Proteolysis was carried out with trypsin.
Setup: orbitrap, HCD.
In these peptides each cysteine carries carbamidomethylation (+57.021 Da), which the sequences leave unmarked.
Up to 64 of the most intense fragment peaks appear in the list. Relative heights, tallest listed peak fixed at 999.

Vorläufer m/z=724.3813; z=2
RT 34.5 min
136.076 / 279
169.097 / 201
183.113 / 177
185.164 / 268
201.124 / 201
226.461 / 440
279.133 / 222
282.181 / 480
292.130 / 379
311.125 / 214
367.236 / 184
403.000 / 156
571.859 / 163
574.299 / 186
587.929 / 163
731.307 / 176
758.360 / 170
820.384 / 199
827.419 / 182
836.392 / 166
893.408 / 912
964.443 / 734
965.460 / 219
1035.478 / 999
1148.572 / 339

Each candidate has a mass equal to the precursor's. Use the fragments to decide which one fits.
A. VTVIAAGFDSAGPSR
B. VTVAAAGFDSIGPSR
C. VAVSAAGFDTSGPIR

Answer: A (VTVIAAGFDSAGPSR).

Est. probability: 99%
Matched peaks: b2-H2O 183.113, b2 201.124, b3-H2O 282.181, y6 574.299, y8 836.392, y9 893.408, y10 964.443, y11 1035.478, y12 1148.572